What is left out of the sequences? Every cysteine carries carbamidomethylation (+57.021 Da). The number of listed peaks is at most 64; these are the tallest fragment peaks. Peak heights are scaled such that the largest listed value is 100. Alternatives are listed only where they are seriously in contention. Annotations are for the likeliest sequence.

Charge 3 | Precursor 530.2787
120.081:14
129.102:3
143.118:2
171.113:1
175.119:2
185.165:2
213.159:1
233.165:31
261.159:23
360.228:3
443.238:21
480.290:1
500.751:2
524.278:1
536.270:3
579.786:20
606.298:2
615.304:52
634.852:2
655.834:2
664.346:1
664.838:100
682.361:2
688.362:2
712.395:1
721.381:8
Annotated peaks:
* 175.12 = y1 +R
* 443.24 = y7++
* 500.75 = y8++ +D
* 536.27 = y9++ +A
* 579.79 = y10++ +S
* 615.30 = y11++ +A
* 664.84 = y12++ +V
* 721.38 = y13++ +L
* 261.16 = b2 +FL
* 360.23 = b3 +V
* 682.36 = y6-NH3
* 606.30 = y11-H2O++
* 655.83 = y12-H2O++
* 233.17 = a2
* 524.28 = precursor-H2O+++
* 143.12 = int. VA-CO
* 171.11 = int. VA
* 185.17 = int. LV-CO
* 213.16 = int. LV
* 120.08 = Imm-F
Top candidate: FLVASADWPERAAR [0.99]
Modifications: none | Monoisotopic mass: 1587.8158 Da | Mass error: -0.9 ppm | Share of listed intensity explained: 97% | Neutral mass: 1587.814 Da | Order not shown by the fragments: W8-A13

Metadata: Recorded for this sample: run type: standard. MS2 fragmentation method: HCD. Sample: chemically synthesised peptides.